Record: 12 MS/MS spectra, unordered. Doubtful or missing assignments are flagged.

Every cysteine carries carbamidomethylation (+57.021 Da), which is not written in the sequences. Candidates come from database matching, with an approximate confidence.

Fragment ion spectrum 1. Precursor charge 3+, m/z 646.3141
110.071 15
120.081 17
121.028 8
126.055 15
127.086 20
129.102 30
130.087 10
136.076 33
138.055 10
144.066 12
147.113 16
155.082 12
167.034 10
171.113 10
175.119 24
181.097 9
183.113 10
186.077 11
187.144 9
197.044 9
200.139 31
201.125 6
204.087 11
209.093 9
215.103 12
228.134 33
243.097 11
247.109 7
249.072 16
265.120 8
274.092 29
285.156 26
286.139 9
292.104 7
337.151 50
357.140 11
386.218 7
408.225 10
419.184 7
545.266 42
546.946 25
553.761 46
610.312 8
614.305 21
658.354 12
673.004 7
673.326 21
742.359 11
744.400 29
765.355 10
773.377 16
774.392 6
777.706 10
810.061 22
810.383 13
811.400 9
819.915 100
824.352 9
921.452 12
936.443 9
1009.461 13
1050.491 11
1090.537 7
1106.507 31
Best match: EPQVYTLPPSREEM(+31.99)TK
Assignment confidence: 35%
Fragment annotation:
110.071 15 ?
120.081 17 ?
121.028 8 ?
126.055 15 ?
127.086 20 ?
129.102 30 y1-H2O
130.087 10 y1-NH3
136.076 33 immonium Y
138.055 10 ?
144.066 12 ?
147.113 16 y1
155.082 12 ?
167.034 10 ?
171.113 10 ?
175.119 24 ?
181.097 9 ?
183.113 10 ?
186.077 11 ?
187.144 9 ?
197.044 9 ?
200.139 31 ?
201.125 6 ?
204.087 11 ?
209.093 9 b2-H2O
215.103 12 ?
228.134 33 ?
243.097 11 ?
247.109 7 ?
249.072 16 ?
265.120 8 ?
274.092 29 ?
285.156 26 ?
286.139 9 ?
292.104 7 ?
337.151 50 b3-H2O
357.140 11 ?
386.218 7 ?
408.225 10 ?
419.184 7 ?
545.266 42 ?
546.946 25 ?
553.761 46 y9^2+
610.312 8 ?
614.305 21 ?
658.354 12 ?
673.004 7 ?
673.326 21 ?
742.359 11 y12^2+
744.400 29 ?
765.355 10 ?
773.377 16 ?
774.392 6 ?
777.706 10 ?
810.061 22 ?
810.383 13 ?
811.400 9 ?
819.915 100 ?
824.352 9 ?
921.452 12 ?
936.443 9 ?
1009.461 13 y8
1050.491 11 ?
1090.537 7 ?
1106.507 31 y9

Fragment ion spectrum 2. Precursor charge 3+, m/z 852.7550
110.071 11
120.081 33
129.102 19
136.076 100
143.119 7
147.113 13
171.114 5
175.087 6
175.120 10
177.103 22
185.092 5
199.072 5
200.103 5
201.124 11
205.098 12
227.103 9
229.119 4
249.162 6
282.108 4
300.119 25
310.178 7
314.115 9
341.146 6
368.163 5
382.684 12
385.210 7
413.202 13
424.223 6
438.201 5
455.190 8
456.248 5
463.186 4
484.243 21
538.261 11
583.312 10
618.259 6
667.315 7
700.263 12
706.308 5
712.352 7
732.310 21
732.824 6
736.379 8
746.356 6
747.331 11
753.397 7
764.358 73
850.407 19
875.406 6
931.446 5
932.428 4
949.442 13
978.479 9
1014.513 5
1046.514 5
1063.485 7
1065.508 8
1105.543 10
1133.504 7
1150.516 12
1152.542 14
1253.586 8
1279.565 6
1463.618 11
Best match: QLLHNFPPDQLTSSGAPFW(+31.99)SGPK
Assignment confidence: 35%
Fragment annotation:
110.071 11 immonium H
120.081 33 immonium F
129.102 19 y1-H2O
136.076 100 ?
143.119 7 ?
147.113 13 y1
171.114 5 ?
175.087 6 ?
175.120 10 ?
177.103 22 ?
185.092 5 ?
199.072 5 ?
200.103 5 ?
201.124 11 ?
205.098 12 ?
227.103 9 ?
229.119 4 ?
249.162 6 ?
282.108 4 ?
300.119 25 ?
310.178 7 ?
314.115 9 ?
341.146 6 ?
368.163 5 ?
382.684 12 ?
385.210 7 ?
413.202 13 ?
424.223 6 ?
438.201 5 ?
455.190 8 ?
456.248 5 ?
463.186 4 ?
484.243 21 ?
538.261 11 ?
583.312 10 ?
618.259 6 ?
667.315 7 ?
700.263 12 ?
706.308 5 ?
712.352 7 ?
732.310 21 ?
732.824 6 ?
736.379 8 b6-NH3
746.356 6 ?
747.331 11 ?
753.397 7 b6
764.358 73 ?
850.407 19 y7
875.406 6 ?
931.446 5 ?
932.428 4 ?
949.442 13 ?
978.479 9 y9
1014.513 5 ?
1046.514 5 ?
1063.485 7 ?
1065.508 8 y10
1105.543 10 ?
1133.504 7 ?
1150.516 12 ?
1152.542 14 y11
1253.586 8 y12
1279.565 6 ?
1463.618 11 ?

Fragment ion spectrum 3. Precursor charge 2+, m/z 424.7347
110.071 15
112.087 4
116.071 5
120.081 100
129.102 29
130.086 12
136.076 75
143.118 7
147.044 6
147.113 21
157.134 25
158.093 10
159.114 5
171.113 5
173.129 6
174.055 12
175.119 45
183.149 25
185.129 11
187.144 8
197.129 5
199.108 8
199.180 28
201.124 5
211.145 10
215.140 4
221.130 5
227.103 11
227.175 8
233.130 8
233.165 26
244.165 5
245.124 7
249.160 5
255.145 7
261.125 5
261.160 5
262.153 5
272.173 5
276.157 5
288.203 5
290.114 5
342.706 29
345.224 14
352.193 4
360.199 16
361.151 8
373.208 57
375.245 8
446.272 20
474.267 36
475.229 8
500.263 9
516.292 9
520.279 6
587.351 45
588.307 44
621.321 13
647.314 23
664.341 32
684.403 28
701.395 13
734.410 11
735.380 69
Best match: IAW(+31.99)ALSR
Assignment confidence: 85%
Modifications: dioxidation on W3
Chemical formula: C38H61N11O11
Cleavages seen: 5 of 6
Protein: Lactoylglutathione lyase (GLO1, Q04760)
Fragment annotation:
110.071 15 ?
112.087 4 immonium R-NH3
116.071 5 ?
120.081 100 ?
129.102 29 ?
130.086 12 ?
136.076 75 ?
143.118 7 ?
147.044 6 ?
147.113 21 ?
157.134 25 a2
158.093 10 y1-NH3
159.114 5 ?
171.113 5 ?
173.129 6 ?
174.055 12 ?
175.119 45 y1
183.149 25 ?
185.129 11 b2
187.144 8 ?
197.129 5 ?
199.108 8 ?
199.180 28 ?
201.124 5 ?
211.145 10 ?
215.140 4 ?
221.130 5 ?
227.103 11 ?
227.175 8 ?
233.130 8 ?
233.165 26 ?
244.165 5 ?
245.124 7 y2-NH3
249.160 5 ?
255.145 7 ?
261.125 5 ?
261.160 5 ?
262.153 5 y2
272.173 5 ?
276.157 5 ?
288.203 5 ?
290.114 5 ?
342.706 29 ?
345.224 14 ?
352.193 4 ?
360.199 16 ?
361.151 8 internal AW(+31.99)A
373.208 57 ?
375.245 8 ?
446.272 20 y4
474.267 36 ?
475.229 8 ?
500.263 9 ?
516.292 9 ?
520.279 6 ?
587.351 45 ?
588.307 44 ?
621.321 13 ?
647.314 23 y5-NH3
664.341 32 y5
684.403 28 ?
701.395 13 ?
734.410 11 ?
735.380 69 y6

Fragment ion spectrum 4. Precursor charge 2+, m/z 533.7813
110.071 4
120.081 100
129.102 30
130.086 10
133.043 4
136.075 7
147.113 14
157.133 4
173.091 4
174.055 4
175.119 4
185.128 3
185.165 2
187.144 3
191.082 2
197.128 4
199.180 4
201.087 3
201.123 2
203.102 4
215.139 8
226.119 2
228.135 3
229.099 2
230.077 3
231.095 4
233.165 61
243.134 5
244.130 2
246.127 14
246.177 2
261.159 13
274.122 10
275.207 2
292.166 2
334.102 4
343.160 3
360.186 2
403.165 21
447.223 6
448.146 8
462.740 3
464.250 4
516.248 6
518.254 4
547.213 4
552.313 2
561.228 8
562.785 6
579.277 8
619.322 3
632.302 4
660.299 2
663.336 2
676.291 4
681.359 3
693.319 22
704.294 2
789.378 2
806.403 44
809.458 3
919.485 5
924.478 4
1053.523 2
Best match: FIINDW(+31.99)VK
Assignment confidence: 90%
Modifications: dioxidation on W6
Chemical formula: C51H75N11O14
Cleavages seen: 6 of 7
Protein: Plasminogen activator inhibitor 1 (SERPINE1, P05121)
Fragment annotation:
110.071 4 ?
120.081 100 immonium F
129.102 30 y1-H2O
130.086 10 y1-NH3
133.043 4 ?
136.075 7 ?
147.113 14 y1
157.133 4 ?
173.091 4 ?
174.055 4 ?
175.119 4 ?
185.128 3 ?
185.165 2 ?
187.144 3 ?
191.082 2 ?
197.128 4 ?
199.180 4 ?
201.087 3 ?
201.123 2 ?
203.102 4 ?
215.139 8 ?
226.119 2 ?
228.135 3 internal IN
229.099 2 ?
230.077 3 internal ND
231.095 4 ?
233.165 61 a2
243.134 5 ?
244.130 2 ?
246.127 14 ?
246.177 2 ?
261.159 13 b2
274.122 10 ?
275.207 2 ?
292.166 2 ?
334.102 4 internal DW(+31.99)
343.160 3 internal IND
360.186 2 ?
403.165 21 ?
447.223 6 y3-NH3
448.146 8 internal NDW(+31.99)
462.740 3 ?
464.250 4 y3
516.248 6 ?
518.254 4 ?
547.213 4 internal NDW(+31.99)V
552.313 2 ?
561.228 8 internal INDW(+31.99)
562.785 6 ?
579.277 8 y4
619.322 3 ?
632.302 4 ?
660.299 2 ?
663.336 2 ?
676.291 4 y5-NH3
681.359 3 ?
693.319 22 y5
704.294 2 ?
789.378 2 y6-NH3
806.403 44 y6
809.458 3 ?
919.485 5 y7
924.478 4 ?
1053.523 2 ?

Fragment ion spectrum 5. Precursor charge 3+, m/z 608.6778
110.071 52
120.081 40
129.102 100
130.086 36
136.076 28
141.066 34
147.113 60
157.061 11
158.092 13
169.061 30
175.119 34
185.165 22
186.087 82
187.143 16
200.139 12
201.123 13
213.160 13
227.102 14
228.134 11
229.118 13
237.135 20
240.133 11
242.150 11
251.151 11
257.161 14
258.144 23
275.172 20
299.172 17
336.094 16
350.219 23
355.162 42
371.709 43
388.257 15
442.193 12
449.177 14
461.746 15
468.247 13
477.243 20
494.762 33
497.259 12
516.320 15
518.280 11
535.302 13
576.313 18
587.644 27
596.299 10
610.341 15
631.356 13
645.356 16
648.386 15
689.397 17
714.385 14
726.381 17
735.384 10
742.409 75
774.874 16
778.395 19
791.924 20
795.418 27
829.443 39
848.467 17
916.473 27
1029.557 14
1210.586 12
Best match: EVIDLLKPDQVEGIQK
Assignment confidence: 30%
Could also be: QILFQHRQALAEQ(+0.98)LK (prob. 15%); QILFQHRQ(+0.98)ALAEQLK (prob. 10%); QILFQ(+0.98)HRQALAEQLK (prob. 5%)
Fragment annotation, taking the likeliest candidate:
110.071 52 ?
120.081 40 ?
129.102 100 y1-H2O
130.086 36 y1-NH3
136.076 28 ?
141.066 34 ?
147.113 60 y1
157.061 11 ?
158.092 13 ?
169.061 30 ?
175.119 34 ?
185.165 22 ?
186.087 82 ?
187.143 16 ?
200.139 12 ?
201.123 13 a2
213.160 13 ?
227.102 14 ?
228.134 11 ?
229.118 13 b2
237.135 20 ?
240.133 11 ?
242.150 11 ?
251.151 11 ?
257.161 14 y2-H2O
258.144 23 y2-NH3
275.172 20 y2
299.172 17 ?
336.094 16 ?
350.219 23 ?
355.162 42 ?
371.709 43 ?
388.257 15 y3
442.193 12 ?
449.177 14 ?
461.746 15 ?
468.247 13 ?
477.243 20 ?
494.762 33 ?
497.259 12 ?
516.320 15 ?
518.280 11 ?
535.302 13 ?
576.313 18 b10^2+
587.644 27 ?
596.299 10 ?
610.341 15 ?
631.356 13 ?
645.356 16 ?
648.386 15 ?
689.397 17 ?
714.385 14 ?
726.381 17 ?
735.384 10 ?
742.409 75 ?
774.874 16 ?
778.395 19 ?
791.924 20 ?
795.418 27 ?
829.443 39 ?
848.467 17 ?
916.473 27 y8
1029.557 14 ?
1210.586 12 ?

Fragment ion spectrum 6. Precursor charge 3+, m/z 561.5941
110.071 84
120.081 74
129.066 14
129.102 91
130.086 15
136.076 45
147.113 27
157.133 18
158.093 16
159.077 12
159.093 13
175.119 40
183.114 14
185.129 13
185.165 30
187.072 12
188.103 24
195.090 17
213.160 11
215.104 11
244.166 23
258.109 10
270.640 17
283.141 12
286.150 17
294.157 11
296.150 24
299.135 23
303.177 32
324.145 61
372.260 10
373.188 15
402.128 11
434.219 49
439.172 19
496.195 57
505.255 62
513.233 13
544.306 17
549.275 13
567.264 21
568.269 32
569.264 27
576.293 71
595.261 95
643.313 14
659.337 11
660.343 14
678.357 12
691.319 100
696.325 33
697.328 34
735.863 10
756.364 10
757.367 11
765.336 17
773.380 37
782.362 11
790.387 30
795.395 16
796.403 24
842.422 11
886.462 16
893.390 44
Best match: DWHGVP(+15.99)GQVDAAMAGR
Assignment confidence: 75%
Fragment annotation:
110.071 84 immonium H
120.081 74 ?
129.066 14 internal AG
129.102 91 ?
130.086 15 ?
136.076 45 ?
147.113 27 ?
157.133 18 ?
158.093 16 y1-NH3
159.077 12 internal DA-CO
159.093 13 immonium W
175.119 40 y1
183.114 14 ?
185.129 13 ?
185.165 30 ?
187.072 12 internal DA
188.103 24 ?
195.090 17 ?
213.160 11 ?
215.104 11 internal VD
244.166 23 ?
258.109 10 internal DAA
270.640 17 ?
283.141 12 ?
286.150 17 y3-NH3
294.157 11 internal HGV
296.150 24 internal WH-CO
299.135 23 internal P(+15.99)GQ
303.177 32 y3
324.145 61 internal WH
372.260 10 ?
373.188 15 ?
402.128 11 ?
434.219 49 y4
439.172 19 b3
496.195 57 b4
505.255 62 y5
513.233 13 internal P(+15.99)GQVD
544.306 17 ?
549.275 13 ?
567.264 21 a5
568.269 32 ?
569.264 27 ?
576.293 71 y6
595.261 95 b5
643.313 14 ?
659.337 11 ?
660.343 14 ?
678.357 12 ?
691.319 100 y7
696.325 33 ?
697.328 34 ?
735.863 10 ?
756.364 10 ?
757.367 11 ?
765.336 17 b7
773.380 37 ?
782.362 11 ?
790.387 30 y8
795.395 16 ?
796.403 24 ?
842.422 11 ?
886.462 16 ?
893.390 44 b8

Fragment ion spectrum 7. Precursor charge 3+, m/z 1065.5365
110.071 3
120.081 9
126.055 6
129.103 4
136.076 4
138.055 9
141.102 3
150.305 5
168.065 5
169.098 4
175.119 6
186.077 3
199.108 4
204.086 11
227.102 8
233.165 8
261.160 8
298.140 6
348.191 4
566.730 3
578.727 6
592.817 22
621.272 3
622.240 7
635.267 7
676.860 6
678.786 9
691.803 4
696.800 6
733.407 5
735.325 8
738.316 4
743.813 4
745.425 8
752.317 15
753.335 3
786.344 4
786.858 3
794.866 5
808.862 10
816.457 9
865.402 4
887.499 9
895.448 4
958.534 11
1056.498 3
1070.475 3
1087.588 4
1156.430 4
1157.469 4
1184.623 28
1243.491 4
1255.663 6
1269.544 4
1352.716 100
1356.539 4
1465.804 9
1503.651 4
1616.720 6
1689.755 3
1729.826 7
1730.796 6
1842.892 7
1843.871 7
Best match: FLSPEQHACSW(+31.99)QLLLPAPEAAAGSELALR
Assignment confidence: 85%
Modifications: dioxidation on W11
Chemical formula: C142H220N38O44S
Cleavages seen: 15 of 28
Protein: Fibroblast growth factor-binding protein 3 (FGFBP3, Q8TAT2)
Fragment annotation:
110.071 3 immonium H
120.081 9 immonium F
126.055 6 ?
129.103 4 ?
136.076 4 ?
138.055 9 ?
141.102 3 internal PA-CO
150.305 5 ?
168.065 5 ?
169.098 4 internal PA
175.119 6 y1
186.077 3 ?
199.108 4 internal PE-CO
204.086 11 ?
227.102 8 internal PE
233.165 8 a2
261.160 8 b2
298.140 6 internal APE
348.191 4 b3
566.730 3 ?
578.727 6 ?
592.817 22 y12^2+
621.272 3 ?
622.240 7 ?
635.267 7 ?
676.860 6 y14^2+
678.786 9 ?
691.803 4 ?
696.800 6 ?
733.407 5 y15^2+
735.325 8 ?
738.316 4 ?
743.813 4 b12-NH3^2+
745.425 8 y7
752.317 15 b12^2+
753.335 3 ?
786.344 4 ?
786.858 3 ?
794.866 5 ?
808.862 10 b13^2+
816.457 9 y8
865.402 4 b14^2+
887.499 9 y9
895.448 4 ?
958.534 11 y10
1056.498 3 ?
1070.475 3 b9
1087.588 4 y11
1156.430 4 ?
1157.469 4 ?
1184.623 28 y12
1243.491 4 ?
1255.663 6 y13
1269.544 4 ?
1352.716 100 y14
1356.539 4 ?
1465.804 9 y15
1503.651 4 b12
1616.720 6 b13
1689.755 3 ?
1729.826 7 ?
1730.796 6 ?
1842.892 7 b15
1843.871 7 ?

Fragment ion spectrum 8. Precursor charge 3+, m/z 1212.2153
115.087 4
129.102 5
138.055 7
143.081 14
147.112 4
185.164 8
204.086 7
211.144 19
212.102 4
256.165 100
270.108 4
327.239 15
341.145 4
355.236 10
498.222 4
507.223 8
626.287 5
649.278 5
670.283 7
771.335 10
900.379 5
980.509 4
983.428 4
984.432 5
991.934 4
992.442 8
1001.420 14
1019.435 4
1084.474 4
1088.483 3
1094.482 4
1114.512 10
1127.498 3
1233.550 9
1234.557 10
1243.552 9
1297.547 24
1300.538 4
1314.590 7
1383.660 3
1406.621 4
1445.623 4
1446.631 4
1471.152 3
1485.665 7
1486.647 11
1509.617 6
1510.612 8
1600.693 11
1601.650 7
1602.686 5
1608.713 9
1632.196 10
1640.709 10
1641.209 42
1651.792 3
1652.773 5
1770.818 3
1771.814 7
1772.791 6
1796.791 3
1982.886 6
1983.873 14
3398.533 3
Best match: AALVPN(+0.98)EERPM(+15.99)GTGPDPDGLDGNAELTETYCAEK
Assignment confidence: 35%
Could also be: AALVPNEERPM(+15.99)GTGPDPDGLDGNAELTETYCAEK selected as M+1 (prob. 25%); AALVPNEERPM(+15.99)GTGPDPDGLDGN(+0.98)AELTETYCAEK (prob. 10%)
Fragment annotation, taking the likeliest candidate:
115.087 4 a2
129.102 5 y1-H2O
138.055 7 ?
143.081 14 b2
147.112 4 y1
185.164 8 ?
204.086 7 ?
211.144 19 ?
212.102 4 ?
256.165 100 b3
270.108 4 internal GPD
327.239 15 a4
341.145 4 ?
355.236 10 b4
498.222 4 internal PDGLD
507.223 8 y4
626.287 5 ?
649.278 5 y11-NH3^2+
670.283 7 y5
771.335 10 y6
900.379 5 y7
980.509 4 ?
983.428 4 y8-H2O
984.432 5 y8-H2O isotope
991.934 4 y18^2+
992.442 8 y18^2+ isotope
1001.420 14 y8
1019.435 4 ?
1084.474 4 ?
1088.483 3 ?
1094.482 4 ?
1114.512 10 y9
1127.498 3 ?
1233.550 9 ?
1234.557 10 ?
1243.552 9 y10
1297.547 24 y11-NH3
1300.538 4 ?
1314.590 7 y11
1383.660 3 b13
1406.621 4 ?
1445.623 4 ?
1446.631 4 ?
1471.152 3 ?
1485.665 7 y13
1486.647 11 ?
1509.617 6 ?
1510.612 8 ?
1600.693 11 y14
1601.650 7 ?
1602.686 5 ?
1608.713 9 ?
1632.196 10 y30-NH3^2+
1640.709 10 y30^2+
1641.209 42 ?
1651.792 3 ?
1652.773 5 b16
1770.818 3 y16
1771.814 7 y16 isotope
1772.791 6 ?
1796.791 3 ?
1982.886 6 y18
1983.873 14 y18 isotope
3398.533 3 ?

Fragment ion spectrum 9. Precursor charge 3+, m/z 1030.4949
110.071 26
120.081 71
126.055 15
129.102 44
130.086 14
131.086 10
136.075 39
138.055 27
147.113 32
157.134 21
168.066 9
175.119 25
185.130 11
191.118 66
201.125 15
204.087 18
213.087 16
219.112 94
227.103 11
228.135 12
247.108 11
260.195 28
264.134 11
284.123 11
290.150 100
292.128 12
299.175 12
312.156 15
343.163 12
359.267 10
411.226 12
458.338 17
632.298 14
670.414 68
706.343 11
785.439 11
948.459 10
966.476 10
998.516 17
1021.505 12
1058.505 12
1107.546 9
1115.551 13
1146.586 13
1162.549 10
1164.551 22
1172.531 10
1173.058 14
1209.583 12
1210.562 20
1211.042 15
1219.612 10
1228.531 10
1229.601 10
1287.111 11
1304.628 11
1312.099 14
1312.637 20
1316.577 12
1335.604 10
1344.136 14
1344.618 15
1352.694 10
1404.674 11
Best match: AFALNDLDDYEKHFTVM(+15.99)NYDPDVVLK selected as M+1
Assignment confidence: 90%
Modifications: oxidation on M17
Chemical formula: C140H206N32O45S
Cleavages seen: 11 of 25
Protein: Tubulin--tyrosine ligase-like protein 12 (TTLL12, Q14166)
Fragment annotation:
110.071 26 immonium H
120.081 71 immonium F
126.055 15 ?
129.102 44 y1-H2O
130.086 14 y1-NH3
131.086 10 ?
136.075 39 immonium Y
138.055 27 ?
147.113 32 y1
157.134 21 internal AL-CO
168.066 9 ?
175.119 25 ?
185.130 11 internal AL
191.118 66 a2
201.125 15 internal TV
204.087 18 ?
213.087 16 internal DP
219.112 94 b2
227.103 11 ?
228.135 12 internal LN
247.108 11 ?
260.195 28 y2
264.134 11 ?
284.123 11 ?
290.150 100 b3
292.128 12 ?
299.175 12 ?
312.156 15 internal PDV
343.163 12 internal LND
359.267 10 y3
411.226 12 internal PDVV
458.338 17 y4
632.298 14 b6
670.414 68 y6
706.343 11 ?
785.439 11 y7
948.459 10 ?
966.476 10 ?
998.516 17 ?
1021.505 12 ?
1058.505 12 ?
1107.546 9 ?
1115.551 13 ?
1146.586 13 ?
1162.549 10 ?
1164.551 22 ?
1172.531 10 y19^2+
1173.058 14 ?
1209.583 12 y10
1210.562 20 ?
1211.042 15 ?
1219.612 10 ?
1228.531 10 ?
1229.601 10 ?
1287.111 11 ?
1304.628 11 ?
1312.099 14 ?
1312.637 20 ?
1316.577 12 ?
1335.604 10 ?
1344.136 14 ?
1344.618 15 ?
1352.694 10 ?
1404.674 11 ?

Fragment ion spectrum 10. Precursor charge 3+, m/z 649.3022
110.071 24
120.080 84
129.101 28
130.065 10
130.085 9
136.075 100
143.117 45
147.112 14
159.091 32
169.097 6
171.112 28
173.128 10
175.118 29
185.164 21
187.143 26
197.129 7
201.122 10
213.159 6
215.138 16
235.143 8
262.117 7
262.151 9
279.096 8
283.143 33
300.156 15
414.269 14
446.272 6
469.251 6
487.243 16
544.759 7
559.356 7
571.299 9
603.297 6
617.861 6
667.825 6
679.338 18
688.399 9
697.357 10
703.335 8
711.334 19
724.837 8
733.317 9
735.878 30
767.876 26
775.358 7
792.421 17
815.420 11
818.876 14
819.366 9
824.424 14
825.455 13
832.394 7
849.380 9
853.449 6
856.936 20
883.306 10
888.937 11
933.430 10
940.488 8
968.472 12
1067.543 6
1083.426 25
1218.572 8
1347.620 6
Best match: YDYVAVFN(+0.98)GGEVNDARR
Assignment confidence: 75%
Fragment annotation:
110.071 24 ?
120.080 84 immonium F
129.101 28 ?
130.065 10 ?
130.085 9 ?
136.075 100 immonium Y
143.117 45 ?
147.112 14 ?
159.091 32 ?
169.097 6 ?
171.112 28 ?
173.128 10 ?
175.118 29 y1
185.164 21 ?
187.143 26 ?
197.129 7 ?
201.122 10 ?
213.159 6 ?
215.138 16 ?
235.143 8 ?
262.117 7 ?
262.151 9 ?
279.096 8 b2
283.143 33 ?
300.156 15 ?
414.269 14 ?
446.272 6 ?
469.251 6 ?
487.243 16 y9^2+
544.759 7 y10^2+
559.356 7 ?
571.299 9 ?
603.297 6 ?
617.861 6 ?
667.825 6 y12^2+
679.338 18 ?
688.399 9 ?
697.357 10 ?
703.335 8 y13^2+
711.334 19 b6
724.837 8 ?
733.317 9 ?
735.878 30 ?
767.876 26 ?
775.358 7 ?
792.421 17 ?
815.420 11 ?
818.876 14 ?
819.366 9 ?
824.424 14 ?
825.455 13 ?
832.394 7 ?
849.380 9 ?
853.449 6 ?
856.936 20 ?
883.306 10 ?
888.937 11 ?
933.430 10 ?
940.488 8 ?
968.472 12 ?
1067.543 6 ?
1083.426 25 ?
1218.572 8 ?
1347.620 6 ?

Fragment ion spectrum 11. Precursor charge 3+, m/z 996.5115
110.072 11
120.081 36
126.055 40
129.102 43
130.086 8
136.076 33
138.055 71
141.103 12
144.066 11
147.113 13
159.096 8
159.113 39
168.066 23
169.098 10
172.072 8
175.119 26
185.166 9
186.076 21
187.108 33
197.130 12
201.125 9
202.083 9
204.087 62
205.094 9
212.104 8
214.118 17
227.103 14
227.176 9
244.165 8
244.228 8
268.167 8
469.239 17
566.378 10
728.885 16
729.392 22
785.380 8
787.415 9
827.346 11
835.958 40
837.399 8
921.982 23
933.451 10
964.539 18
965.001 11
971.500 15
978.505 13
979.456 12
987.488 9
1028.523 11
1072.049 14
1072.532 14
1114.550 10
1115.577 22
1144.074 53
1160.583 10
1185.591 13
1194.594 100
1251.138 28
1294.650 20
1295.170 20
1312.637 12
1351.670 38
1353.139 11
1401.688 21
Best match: SVVNSITGSSNVGDTLPTGQLSNIPW(+31.99)RR
Assignment confidence: 75%
Fragment annotation:
110.072 11 ?
120.081 36 ?
126.055 40 ?
129.102 43 ?
130.086 8 ?
136.076 33 ?
138.055 71 ?
141.103 12 ?
144.066 11 ?
147.113 13 ?
159.096 8 ?
159.113 39 a2
168.066 23 ?
169.098 10 b2-H2O
172.072 8 ?
175.119 26 y1
185.166 9 ?
186.076 21 ?
187.108 33 b2
197.130 12 ?
201.125 9 internal SI
202.083 9 internal NS
204.087 62 ?
205.094 9 ?
212.104 8 ?
214.118 17 internal VN
227.103 14 ?
227.176 9 ?
244.165 8 ?
244.228 8 ?
268.167 8 b3-H2O
469.239 17 b5-H2O
566.378 10 ?
728.885 16 y12^2+
729.392 22 y12^2+ isotope
785.380 8 ?
787.415 9 ?
827.346 11 ?
835.958 40 y14^2+
837.399 8 ?
921.982 23 y16^2+
933.451 10 ?
964.539 18 ?
965.001 11 ?
971.500 15 y17^2+
978.505 13 ?
979.456 12 ?
987.488 9 ?
1028.523 11 y18^2+
1072.049 14 y19^2+
1072.532 14 ?
1114.550 10 ?
1115.577 22 y20^2+
1144.074 53 y21^2+
1160.583 10 ?
1185.591 13 b13-NH3
1194.594 100 y22^2+
1251.138 28 y23^2+
1294.650 20 y24^2+
1295.170 20 ?
1312.637 12 ?
1351.670 38 y25^2+
1353.139 11 ?
1401.688 21 ?

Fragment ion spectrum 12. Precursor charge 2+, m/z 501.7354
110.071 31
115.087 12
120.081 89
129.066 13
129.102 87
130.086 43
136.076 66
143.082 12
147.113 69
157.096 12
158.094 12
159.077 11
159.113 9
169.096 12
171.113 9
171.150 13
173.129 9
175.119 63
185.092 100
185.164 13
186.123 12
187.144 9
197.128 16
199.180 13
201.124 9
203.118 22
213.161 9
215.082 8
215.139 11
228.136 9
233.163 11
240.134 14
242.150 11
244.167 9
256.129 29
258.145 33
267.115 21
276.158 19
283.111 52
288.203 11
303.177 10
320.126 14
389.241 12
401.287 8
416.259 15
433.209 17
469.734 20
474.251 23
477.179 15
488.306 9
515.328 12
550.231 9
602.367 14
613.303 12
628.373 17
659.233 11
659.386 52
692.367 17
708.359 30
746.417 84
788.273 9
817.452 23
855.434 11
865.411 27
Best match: M(+15.99)FGM(+31.99)VLEK
Assignment confidence: 90%
Modifications: oxidation on M1 and dioxidation on M4
Chemical formula: C43H71N9O14S2
Cleavages seen: 6 of 7
Protein: Exportin-2 (CSE1L, P55060)
Fragment annotation:
110.071 31 ?
115.087 12 ?
120.081 89 immonium F
129.066 13 ?
129.102 87 y1-H2O
130.086 43 y1-NH3
136.076 66 ?
143.082 12 ?
147.113 69 y1
157.096 12 ?
158.094 12 ?
159.077 11 ?
159.113 9 ?
169.096 12 ?
171.113 9 ?
171.150 13 ?
173.129 9 ?
175.119 63 ?
185.092 100 ?
185.164 13 ?
186.123 12 ?
187.144 9 ?
197.128 16 ?
199.180 13 ?
201.124 9 ?
203.118 22 ?
213.161 9 ?
215.082 8 ?
215.139 11 ?
228.136 9 ?
233.163 11 ?
240.134 14 ?
242.150 11 ?
244.167 9 ?
256.129 29 ?
258.145 33 y2-H2O
267.115 21 a2
276.158 19 y2
283.111 52 ?
288.203 11 ?
303.177 10 ?
320.126 14 internal GM(+31.99)V
389.241 12 y3
401.287 8 ?
416.259 15 ?
433.209 17 internal GM(+31.99)VL
469.734 20 prec-CH4SO^2+
474.251 23 ?
477.179 15 ?
488.306 9 y4
515.328 12 ?
550.231 9 b5-CH4SO
602.367 14 ?
613.303 12 ?
628.373 17 ?
659.233 11 ?
659.386 52 ?
692.367 17 ?
708.359 30 y6
746.417 84 ?
788.273 9 ?
817.452 23 ?
855.434 11 y7
865.411 27 ?

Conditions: Taxon: Homo sapiens. The study asks how the expression level of the dominant keratin 14 R125P mutation, which causes epidermolysis bullosa simplex, reshapes the adhesome and matrisome. Integrin adhesion complexes were isolated from isogenic human keratinocyte lines expressing defined ratios of wild-type and mutant K14 and quantified by label-free spectral-count proteomics. Experimental condition: material: integrin adhesion complexes from keratinocytes; time: 72 h culture; extract: DTBP-crosslinked integrin adhesion complex isolation, in-gel trypsin digestion. The protease used was trypsin. MS instrument: Q Exactive HF.